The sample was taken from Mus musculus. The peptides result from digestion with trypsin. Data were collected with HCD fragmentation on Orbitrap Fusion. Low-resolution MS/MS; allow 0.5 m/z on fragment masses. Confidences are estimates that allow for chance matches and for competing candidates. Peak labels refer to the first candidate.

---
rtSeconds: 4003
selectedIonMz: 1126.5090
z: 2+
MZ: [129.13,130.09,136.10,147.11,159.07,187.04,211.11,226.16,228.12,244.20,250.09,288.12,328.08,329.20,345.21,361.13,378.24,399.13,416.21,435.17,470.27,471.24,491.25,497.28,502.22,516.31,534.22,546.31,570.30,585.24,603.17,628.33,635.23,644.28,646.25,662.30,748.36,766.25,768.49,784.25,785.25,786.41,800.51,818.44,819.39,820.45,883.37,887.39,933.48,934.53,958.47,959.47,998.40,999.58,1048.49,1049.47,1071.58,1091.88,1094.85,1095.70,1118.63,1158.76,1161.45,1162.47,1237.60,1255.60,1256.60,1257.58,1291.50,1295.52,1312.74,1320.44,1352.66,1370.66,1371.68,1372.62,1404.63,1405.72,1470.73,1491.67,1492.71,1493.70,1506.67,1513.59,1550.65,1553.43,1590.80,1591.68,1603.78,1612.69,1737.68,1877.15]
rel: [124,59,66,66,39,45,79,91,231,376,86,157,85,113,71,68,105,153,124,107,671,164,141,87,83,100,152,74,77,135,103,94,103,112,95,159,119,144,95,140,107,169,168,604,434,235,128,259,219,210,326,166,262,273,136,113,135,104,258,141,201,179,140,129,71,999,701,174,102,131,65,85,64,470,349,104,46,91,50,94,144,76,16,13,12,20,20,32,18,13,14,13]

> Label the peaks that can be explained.
y1 at 147.11, y2 at 250.09, y3 at 378.24, y4 at 491.25, y7 at 818.44, y8 at 933.48, y9 at 1048.49, y10 at 1161.45, y12 at 1404.63, y13 at 1491.67, y14 at 1590.80, b2 at 228.12, b3 at 329.20, b6 at 662.30, y1-H2O at 129.13, y3-NH3 at 361.13, b2-NH3 at 211.11, b5-H2O at 497.28, b6-H2O at 644.28, b14-H2O at 1513.59, a4 at 416.21, y9 13C at 1049.47, y10 13C at 1162.47

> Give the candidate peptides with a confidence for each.
VQTDAFVSNELDDPDDLQCK (prob. 0.99)

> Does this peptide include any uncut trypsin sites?
Zero missed sites.

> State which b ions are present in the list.
b2, b3 and b6.

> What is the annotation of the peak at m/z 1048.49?
At m/z 1048.49 the ion is y9, which denotes the last 9 residues (DDPDDLQCK), charge 1+.

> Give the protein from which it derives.
Translation initiation factor eIF2B subunit delta (Eif2b4, Q61749), residues 448 to 467.